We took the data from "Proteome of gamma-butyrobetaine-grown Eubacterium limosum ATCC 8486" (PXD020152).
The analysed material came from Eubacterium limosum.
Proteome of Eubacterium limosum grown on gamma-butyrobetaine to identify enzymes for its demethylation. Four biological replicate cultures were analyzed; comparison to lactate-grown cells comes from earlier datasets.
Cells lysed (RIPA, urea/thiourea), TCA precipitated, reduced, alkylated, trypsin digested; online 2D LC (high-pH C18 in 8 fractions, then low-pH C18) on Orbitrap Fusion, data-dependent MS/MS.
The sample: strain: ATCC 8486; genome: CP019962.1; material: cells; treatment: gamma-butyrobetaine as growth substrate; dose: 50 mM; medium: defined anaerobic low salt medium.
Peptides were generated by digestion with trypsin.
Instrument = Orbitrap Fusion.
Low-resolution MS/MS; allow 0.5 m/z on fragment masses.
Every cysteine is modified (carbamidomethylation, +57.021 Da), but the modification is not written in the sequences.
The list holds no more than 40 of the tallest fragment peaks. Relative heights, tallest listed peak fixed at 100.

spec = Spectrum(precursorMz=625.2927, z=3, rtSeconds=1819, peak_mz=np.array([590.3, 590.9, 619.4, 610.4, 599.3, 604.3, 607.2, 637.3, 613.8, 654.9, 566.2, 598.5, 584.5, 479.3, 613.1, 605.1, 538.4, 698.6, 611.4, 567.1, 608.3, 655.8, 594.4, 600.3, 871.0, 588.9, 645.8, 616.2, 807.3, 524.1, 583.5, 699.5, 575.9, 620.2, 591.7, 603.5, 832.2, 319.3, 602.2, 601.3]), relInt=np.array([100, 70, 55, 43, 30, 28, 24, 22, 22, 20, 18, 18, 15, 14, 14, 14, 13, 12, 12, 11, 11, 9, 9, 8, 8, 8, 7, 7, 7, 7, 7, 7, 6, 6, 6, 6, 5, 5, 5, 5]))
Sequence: M[Oxidation]IFMTGPLTGTAASCSGR
Assignment confidence: 55%
Could also be: MIFM[Oxidation]TGPLTGTAASCSGR 35%
Fragment ions (best match): 479.3: y4; 566.2: y5; 610.4: b12-H2O^2; 637.3: y6; 645.8: b13-H2O^2; 654.9: b13^2; 698.6: b14^2; 807.3: y16^2